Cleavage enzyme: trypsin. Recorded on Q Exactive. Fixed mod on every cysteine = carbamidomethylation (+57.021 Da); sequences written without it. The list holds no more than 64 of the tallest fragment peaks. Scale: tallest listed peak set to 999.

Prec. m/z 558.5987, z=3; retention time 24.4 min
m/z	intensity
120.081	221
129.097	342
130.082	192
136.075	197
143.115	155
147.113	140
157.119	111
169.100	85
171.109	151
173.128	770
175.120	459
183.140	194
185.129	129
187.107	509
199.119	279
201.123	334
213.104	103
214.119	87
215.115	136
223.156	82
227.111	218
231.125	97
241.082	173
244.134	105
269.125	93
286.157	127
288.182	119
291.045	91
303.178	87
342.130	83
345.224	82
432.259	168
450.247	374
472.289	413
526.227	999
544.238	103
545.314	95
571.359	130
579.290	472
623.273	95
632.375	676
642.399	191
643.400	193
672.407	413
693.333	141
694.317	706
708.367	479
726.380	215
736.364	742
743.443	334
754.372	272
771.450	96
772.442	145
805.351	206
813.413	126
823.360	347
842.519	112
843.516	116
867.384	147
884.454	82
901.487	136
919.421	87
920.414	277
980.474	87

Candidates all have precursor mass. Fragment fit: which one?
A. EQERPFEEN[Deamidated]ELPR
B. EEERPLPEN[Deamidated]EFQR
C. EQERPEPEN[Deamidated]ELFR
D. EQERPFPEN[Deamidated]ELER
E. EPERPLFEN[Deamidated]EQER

Option B, EEERPLPEN[Deamidated]EFQR.

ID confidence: 99%
Explained peaks: 120.081: imm F, 175.120: y1, 241.082: b2-H2O, 303.178: y2, 342.130: internal-PEN[Deamidated], 450.247: y3, 526.227: b4-H2O, 544.238: b4, 579.290: y4, 694.317: y5, 726.380: a6, 736.364: b6-H2O, 754.372: b6, 805.351: y6-H2O, 823.360: y6, 920.414: y7, 980.474: b8